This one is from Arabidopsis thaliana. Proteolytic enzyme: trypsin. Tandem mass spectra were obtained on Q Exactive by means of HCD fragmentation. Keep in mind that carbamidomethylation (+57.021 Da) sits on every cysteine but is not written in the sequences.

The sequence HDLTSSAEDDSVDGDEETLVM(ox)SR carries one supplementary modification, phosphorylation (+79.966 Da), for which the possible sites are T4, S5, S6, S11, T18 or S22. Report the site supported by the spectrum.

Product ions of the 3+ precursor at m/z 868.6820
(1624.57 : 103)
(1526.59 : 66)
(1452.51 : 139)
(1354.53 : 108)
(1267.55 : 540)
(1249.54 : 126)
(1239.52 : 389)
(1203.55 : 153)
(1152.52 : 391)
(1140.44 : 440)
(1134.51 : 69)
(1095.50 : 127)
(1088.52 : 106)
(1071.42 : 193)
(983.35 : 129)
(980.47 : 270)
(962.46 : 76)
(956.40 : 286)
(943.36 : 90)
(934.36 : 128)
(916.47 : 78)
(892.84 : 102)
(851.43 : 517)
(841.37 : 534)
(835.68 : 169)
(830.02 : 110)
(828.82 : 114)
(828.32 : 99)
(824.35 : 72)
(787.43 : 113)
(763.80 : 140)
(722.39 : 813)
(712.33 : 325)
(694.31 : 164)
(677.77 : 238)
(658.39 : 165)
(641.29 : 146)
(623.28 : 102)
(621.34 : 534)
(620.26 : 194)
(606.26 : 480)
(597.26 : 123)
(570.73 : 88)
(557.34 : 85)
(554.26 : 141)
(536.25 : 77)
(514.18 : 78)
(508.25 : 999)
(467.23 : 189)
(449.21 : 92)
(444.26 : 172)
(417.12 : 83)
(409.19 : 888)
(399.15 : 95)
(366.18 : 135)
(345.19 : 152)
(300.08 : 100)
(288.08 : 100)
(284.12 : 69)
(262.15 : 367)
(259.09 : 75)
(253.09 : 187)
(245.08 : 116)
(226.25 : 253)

Site = S11; peptide = HDLTSSAEDDS(ph)VDGDEETLVM(ox)SR. With the modification on S11 there is a fit to b7 at 712.33, b8 at 841.37 and b9 at 956.40; with it on S6 there is not. b7 at 712.33, b8 at 841.37 and b9 at 956.40 can be explained by S11 but not by S5. The fragment evidence, b7 at 712.33, b8 at 841.37 and b9 at 956.40, agrees with S11 but not with T4.

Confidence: confident, 99%
Matched peaks: 245.08 (int. ED); 253.09 (b2); 259.09 (int. EE); 262.15 (y2); 288.08 (int. DGD); 345.19 (y3-CH4SO); 366.18 (b3); 409.19 (y3); 417.12 (int. DGDE); 444.26 (y4-CH4SO); 449.21 (b4-H2O); 467.23 (b4); 508.25 (y4); 536.25 (b5-H2O); 554.26 (b5); 557.34 (y5-CH4SO); 570.73 (b11-H3PO4 2+); 620.26 (b12-H3PO4 2+); 621.34 (y5); 623.28 (b6-H2O); 641.29 (b6); 658.39 (y6-CH4SO); 677.77 (b13-H3PO4 2+); 694.31 (b7-H2O); 712.33 (b7); 722.39 (y6); 763.80 (b15-H3PO4 2+); 787.43 (y7-CH4SO); 828.32 (b16-H3PO4 2+); 828.82 (b16-H3PO4 2+ M+1); 841.37 (b8); 851.43 (y7); 892.84 (b17-H3PO4 2+); 916.47 (y8-CH4SO); 943.36 (b18-H3PO4 2+); 956.40 (b9); 962.46 (y8-H2O); 980.47 (y8); 983.35 (b18-H2O 2+); 1071.42 (b10); 1088.52 (y10-CH4SO); 1095.50 (y9); 1134.51 (y10-H2O); 1140.44 (b11-H3PO4); 1152.52 (y10); 1203.55 (y11-CH4SO); 1239.52 (b12-H3PO4); 1249.54 (y11-H2O); 1267.55 (y11); 1354.53 (b13-H3PO4); 1452.51 (b13); 1526.59 (b15-H3PO4); 1624.57 (b15)